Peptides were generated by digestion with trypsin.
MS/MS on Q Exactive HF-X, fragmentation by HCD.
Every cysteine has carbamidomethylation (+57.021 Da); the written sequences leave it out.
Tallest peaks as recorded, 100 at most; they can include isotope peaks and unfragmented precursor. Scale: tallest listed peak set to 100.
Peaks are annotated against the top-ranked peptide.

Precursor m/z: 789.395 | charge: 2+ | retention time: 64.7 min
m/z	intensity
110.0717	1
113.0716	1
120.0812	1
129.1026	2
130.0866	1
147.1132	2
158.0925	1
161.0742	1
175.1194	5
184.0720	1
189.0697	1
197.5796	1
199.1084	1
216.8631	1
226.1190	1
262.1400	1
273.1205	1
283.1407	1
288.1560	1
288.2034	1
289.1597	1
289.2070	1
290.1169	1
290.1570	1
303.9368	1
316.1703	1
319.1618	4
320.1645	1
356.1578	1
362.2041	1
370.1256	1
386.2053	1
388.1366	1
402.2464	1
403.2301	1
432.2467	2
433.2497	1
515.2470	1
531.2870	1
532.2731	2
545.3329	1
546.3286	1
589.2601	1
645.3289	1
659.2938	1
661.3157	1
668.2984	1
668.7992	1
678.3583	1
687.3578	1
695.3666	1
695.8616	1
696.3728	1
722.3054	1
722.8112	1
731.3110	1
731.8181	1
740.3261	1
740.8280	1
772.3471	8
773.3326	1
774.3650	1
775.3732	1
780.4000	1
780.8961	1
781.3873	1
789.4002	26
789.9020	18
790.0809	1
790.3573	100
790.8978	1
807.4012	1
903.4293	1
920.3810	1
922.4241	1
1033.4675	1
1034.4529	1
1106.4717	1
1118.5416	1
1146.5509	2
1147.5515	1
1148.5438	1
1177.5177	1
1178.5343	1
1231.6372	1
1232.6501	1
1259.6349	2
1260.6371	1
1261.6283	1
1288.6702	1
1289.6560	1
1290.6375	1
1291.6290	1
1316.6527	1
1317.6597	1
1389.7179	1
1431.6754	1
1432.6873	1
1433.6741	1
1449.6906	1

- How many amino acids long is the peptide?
  14 residues in total.

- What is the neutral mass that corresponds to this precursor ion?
  1576.775 Da; that is (m/z − 1.00728) times 2.

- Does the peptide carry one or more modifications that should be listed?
  Negative.

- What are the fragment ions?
  129.10 is y1-H2O; 130.09 is y1-NH3; 147.11 is y1; 161.07 is a2; 189.07 is b2; 262.14 is y2; 290.12 is b3; 319.16 is y3; 320.16 is y3 13C; 432.25 is y4; 433.25 is y4 13C; 545.33 is y5; 695.37 is y12(2+); 773.33 is b7-H2O; 780.40 is parent-H2O(2+); 780.90 is parent-H2O(2+) 13C; 789.40 is parent(2+); 789.90 is parent(2+) 13C; 920.38 is b8; 1033.47 is b9; 1146.55 is b10; 1147.55 is b10 13C; 1231.64 is a11; 1232.65 is a11 13C; 1259.63 is b11; 1260.64 is b11 13C; 1288.67 is y11; 1316.65 is b12; 1317.66 is b12 13C; 1389.72 is y12; 1431.68 is b13; 1432.69 is b13 13C

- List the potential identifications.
  GMTSEERELLIGDK
P(correct): 99%
Lower-ranked matches: none

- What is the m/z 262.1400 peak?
  The peak at m/z 262.1400 belongs to y2, i.e. the last 2 residues (DK), charge 1+.